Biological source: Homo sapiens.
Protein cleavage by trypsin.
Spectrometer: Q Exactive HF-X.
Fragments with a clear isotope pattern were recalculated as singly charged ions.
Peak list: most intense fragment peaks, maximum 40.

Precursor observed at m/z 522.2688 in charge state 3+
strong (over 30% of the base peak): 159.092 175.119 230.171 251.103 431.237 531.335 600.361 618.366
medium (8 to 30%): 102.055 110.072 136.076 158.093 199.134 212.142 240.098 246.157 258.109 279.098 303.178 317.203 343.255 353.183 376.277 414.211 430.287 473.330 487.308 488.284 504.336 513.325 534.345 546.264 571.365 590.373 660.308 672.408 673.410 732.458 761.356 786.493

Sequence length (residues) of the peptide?
The peptide has 12 residues.

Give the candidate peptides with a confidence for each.
  [+229.1629]-SLTSWTNDQGAR - very strong, 99%

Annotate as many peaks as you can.
- y1, 175.119
- y2, 246.157
- y3, 303.178
- y4, 431.237
- y5, 546.264
- y6, 660.308
- y7, 761.356
- b1, 317.203
- b2, 430.287
- b3, 531.335
- b4, 618.366
- y1-17, 158.093
- y4-17, 414.211
- b3-18, 513.325
- b4-18, 600.361
- a4, 590.373
- immonium W, 159.092
- tag ion, 230.171